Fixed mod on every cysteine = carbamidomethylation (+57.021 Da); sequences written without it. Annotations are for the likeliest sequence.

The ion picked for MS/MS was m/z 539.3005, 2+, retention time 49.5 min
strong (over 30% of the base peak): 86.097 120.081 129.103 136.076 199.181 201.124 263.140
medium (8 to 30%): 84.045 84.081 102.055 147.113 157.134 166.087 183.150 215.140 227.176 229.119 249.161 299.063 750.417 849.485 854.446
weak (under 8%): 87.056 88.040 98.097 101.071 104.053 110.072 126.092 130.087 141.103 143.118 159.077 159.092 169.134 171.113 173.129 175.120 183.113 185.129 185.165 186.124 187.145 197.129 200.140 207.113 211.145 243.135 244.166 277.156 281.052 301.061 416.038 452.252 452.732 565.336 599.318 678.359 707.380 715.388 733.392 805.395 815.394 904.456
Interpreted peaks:
m/z 147.11: y1
m/z 452.25: y4
m/z 565.34: y5
m/z 750.42: y7
m/z 849.49: y8
m/z 229.12: b2
m/z 129.10: y1-H2O
m/z 130.09: y1-NH3
m/z 200.14: y2-H2O
m/z 733.39: y7-NH3
m/z 88.04: a1
m/z 201.12: a2
m/z 84.05: Q-NH3 immonium
m/z 84.08: K-NH3 immonium
m/z 86.10: L/I immonium
m/z 101.07: Q immonium
m/z 120.08: F immonium
Peptide: DIVGQLSFAK, probability 99%
Mods: none
Theoretical neutral mass: 1076.5866 Da
Matched intensity: 49%
Observed mass: 1076.586 Da
Order not fixed by the main ion series: D1-I2, G4-Q5, S7-A9

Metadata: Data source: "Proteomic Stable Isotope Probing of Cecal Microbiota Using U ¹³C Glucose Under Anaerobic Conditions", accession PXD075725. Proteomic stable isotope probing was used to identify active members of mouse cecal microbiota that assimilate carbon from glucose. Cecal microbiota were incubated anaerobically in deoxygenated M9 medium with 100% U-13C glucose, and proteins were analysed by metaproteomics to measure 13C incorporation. Experimental condition: organism: mouse cecal microbiota; treatment: 100% U-13C glucose labelling; medium: deoxygenated M9 medium with 0.3 g/L sodium thioglycolate; setting: anaerobic incubation. Protease used: trypsin. Fragmentation by HCD; spectra measured on Orbitrap Fusion Lumos.